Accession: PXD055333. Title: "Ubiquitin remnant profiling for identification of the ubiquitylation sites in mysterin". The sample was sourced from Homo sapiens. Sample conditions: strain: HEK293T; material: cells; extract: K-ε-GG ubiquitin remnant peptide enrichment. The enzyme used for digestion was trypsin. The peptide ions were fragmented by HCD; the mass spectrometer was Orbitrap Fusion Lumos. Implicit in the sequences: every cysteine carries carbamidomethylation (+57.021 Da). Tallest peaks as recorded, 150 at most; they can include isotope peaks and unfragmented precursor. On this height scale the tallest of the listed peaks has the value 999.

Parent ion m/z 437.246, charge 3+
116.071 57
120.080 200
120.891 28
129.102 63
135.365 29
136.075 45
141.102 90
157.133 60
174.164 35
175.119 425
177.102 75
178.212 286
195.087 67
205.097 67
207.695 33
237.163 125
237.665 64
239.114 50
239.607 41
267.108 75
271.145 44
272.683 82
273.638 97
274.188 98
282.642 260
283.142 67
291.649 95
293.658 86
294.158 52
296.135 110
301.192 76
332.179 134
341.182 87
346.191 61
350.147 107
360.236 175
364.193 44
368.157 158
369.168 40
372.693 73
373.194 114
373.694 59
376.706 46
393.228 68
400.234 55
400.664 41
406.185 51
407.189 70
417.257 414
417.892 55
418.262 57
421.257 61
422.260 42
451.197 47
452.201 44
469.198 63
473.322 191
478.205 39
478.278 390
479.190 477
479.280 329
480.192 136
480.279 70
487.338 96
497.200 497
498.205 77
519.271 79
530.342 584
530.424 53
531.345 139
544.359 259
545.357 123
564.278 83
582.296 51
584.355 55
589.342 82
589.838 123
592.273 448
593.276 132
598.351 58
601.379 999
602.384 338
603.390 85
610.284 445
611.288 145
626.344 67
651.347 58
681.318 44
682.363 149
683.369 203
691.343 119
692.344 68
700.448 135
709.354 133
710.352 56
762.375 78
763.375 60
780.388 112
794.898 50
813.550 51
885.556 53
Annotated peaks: y1 175.119; int. TH 239.114; int. HE 267.108; y4 2+ 301.192; b3-H2O 350.147; b3 368.157; y2-NH3 400.234; y2 417.257; y2 isotope 418.262; b4-H2O 479.190; b4-H2O isotope 480.192; b4 497.200; b4 isotope 498.205; y3 530.342; y3 isotope 531.345; y4-NH3 584.355; b5-H2O 592.273; b5-H2O isotope 593.276; y4 601.379; y4 isotope 602.384; y4 2nd isotope 603.390; b5 610.284; b5 isotope 611.288; b6-H2O 691.343; b6-H2O isotope 692.344; y5 700.448; b6 709.354; b6 isotope 710.352; b7-H2O 762.375; b7-H2O isotope 763.375; b7 780.388
Suggested sequence: ETHEIVALK[GG]R
Chance of being right: 0.99
Molecular formula: C56H96N18O18 | Cleavages seen: 7 of 9 | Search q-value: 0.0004 | Protein match: Cyclin-dependent kinase 5 (CDK5, Q00535) | Taxon: Homo sapiens | Observed mass: 1308.716 Da | Stretches of unproven order: E1-H3